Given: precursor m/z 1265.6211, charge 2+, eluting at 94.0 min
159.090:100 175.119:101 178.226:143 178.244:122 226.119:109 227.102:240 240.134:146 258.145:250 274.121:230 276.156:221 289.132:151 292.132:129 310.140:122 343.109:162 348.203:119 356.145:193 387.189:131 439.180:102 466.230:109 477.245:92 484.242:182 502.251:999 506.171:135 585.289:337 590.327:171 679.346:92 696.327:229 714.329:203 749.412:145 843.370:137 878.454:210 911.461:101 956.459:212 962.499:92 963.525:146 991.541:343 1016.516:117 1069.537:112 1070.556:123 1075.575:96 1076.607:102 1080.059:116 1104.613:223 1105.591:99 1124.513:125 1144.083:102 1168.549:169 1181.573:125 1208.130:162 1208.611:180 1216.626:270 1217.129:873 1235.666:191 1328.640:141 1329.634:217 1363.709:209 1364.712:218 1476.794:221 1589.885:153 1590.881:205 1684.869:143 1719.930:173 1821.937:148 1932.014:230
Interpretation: IC(+57.02)KPLHELIMQLLEET(+79.97)PEEK
Confidence: 0.99
Not ruled out: nothing close
PTMs: carbamidomethylation on C2 and phosphorylation on T16 | Explained intensity: 57% | Bond coverage: 11 of 19 | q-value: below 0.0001
Fragment matches:
227.102 → internal PE
258.145 → y(2)-H2O
274.121 → b(2)
276.156 → y(2)
289.132 → internal C(+57.02)K
348.203 → internal PLH
356.145 → internal PEE
387.189 → y(3)-H2O
477.245 → internal PLHE
484.242 → y(4)-H2O
502.251 → y(4)
585.289 → y(5)-H3PO4
590.327 → internal PLHEL
714.329 → y(6)-H3PO4
749.412 → b(6)
843.370 → y(7)-H3PO4
878.454 → b(7)
956.459 → y(8)-H3PO4
991.541 → b(8)
1069.537 → y(9)-H3PO4
1080.059 → y(18)-H3PO4^2
1104.613 → b(9)
1216.626 → parent-H3PO4^2
1235.666 → b(10)
1328.640 → y(11)-H3PO4
1329.634 → y(11)-H3PO4+i
1363.709 → b(11)
1364.712 → b(11)+i
1476.794 → b(12)
1589.885 → b(13)
1590.881 → b(13)+i

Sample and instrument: The sample derives from Mus musculus. The enzyme used for digestion was trypsin. Spectra were acquired by HCD fragmentation; the instrument was Orbitrap Fusion Lumos.